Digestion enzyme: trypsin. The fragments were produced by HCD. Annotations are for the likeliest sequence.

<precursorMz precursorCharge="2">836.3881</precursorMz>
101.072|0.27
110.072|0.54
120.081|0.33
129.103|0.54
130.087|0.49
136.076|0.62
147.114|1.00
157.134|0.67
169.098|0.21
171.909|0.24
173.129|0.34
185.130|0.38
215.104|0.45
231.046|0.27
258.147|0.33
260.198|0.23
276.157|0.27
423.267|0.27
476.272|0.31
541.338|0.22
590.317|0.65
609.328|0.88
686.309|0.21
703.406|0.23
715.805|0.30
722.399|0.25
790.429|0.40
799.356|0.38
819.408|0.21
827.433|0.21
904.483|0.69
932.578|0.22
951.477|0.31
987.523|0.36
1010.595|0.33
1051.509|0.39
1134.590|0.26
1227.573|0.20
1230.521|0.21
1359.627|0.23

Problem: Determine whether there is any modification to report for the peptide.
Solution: Yes, this peptide carries oxidation on M7.

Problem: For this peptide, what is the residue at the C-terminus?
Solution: That is lysine (K).

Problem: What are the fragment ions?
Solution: 147.114: y(1); 276.157: y(2); 476.272: y(4); 590.317: y(5); 703.406: y(6); 790.429: y(7); 904.483: y(8); 1051.509: y(9); 215.104: b(2); 129.103: y(1)-H2O; 130.087: y(1)-NH3; 258.147: y(2)-H2O; 1134.590: y(10)-CH4SO; 120.081: imm. F

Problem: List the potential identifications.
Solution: VDSDGFM(+15.99)NSLNSIEK
Posterior probability: 0.99

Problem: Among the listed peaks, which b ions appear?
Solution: b2.

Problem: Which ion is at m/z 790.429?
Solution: The identity of the m/z 790.429 peak is y(7): the last 7 residues (SLNSIEK), charge 1+.

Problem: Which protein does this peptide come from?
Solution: Acyl-protein thioesterase 1 (YLR118C, Q12354), residues 84 to 98.

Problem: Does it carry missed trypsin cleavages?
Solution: No missed sites.